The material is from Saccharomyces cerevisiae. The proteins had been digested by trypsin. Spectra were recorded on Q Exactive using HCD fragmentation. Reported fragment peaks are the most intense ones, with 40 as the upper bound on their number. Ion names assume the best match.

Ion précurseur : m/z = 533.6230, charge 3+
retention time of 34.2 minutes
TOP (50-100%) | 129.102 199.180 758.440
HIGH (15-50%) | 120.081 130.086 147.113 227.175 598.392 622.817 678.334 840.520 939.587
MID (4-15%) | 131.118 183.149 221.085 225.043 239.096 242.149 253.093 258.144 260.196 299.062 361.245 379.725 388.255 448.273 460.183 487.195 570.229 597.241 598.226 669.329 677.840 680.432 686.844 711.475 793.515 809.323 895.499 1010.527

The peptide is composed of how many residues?
14 amino acid residues.

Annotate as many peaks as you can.
y1: 147.113
y2: 260.196
y3: 361.245
y4: 448.273
y7: 758.440
y7^2+: 379.725
y8: 895.499
y9: 1010.527
y11^2+: 622.817
y12^2+: 686.844
b2: 227.175
y1-18: 129.102
y1-17: 130.086
y12-18^2+: 677.840
y12-17^2+: 678.334
a2: 199.180
internal-LQ: 242.149
internal-DH: 253.093
internal-SFDH: 487.195
imm F: 120.081

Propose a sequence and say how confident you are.
LLQSFDHPNVSTIK
Confidence: confident

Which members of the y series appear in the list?
y1, y2, y3, y4, y7, y8, y9, y11 and y12.

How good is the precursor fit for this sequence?
Expected m/z 533.6227; deviation +0.5 ppm.

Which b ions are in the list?
b2.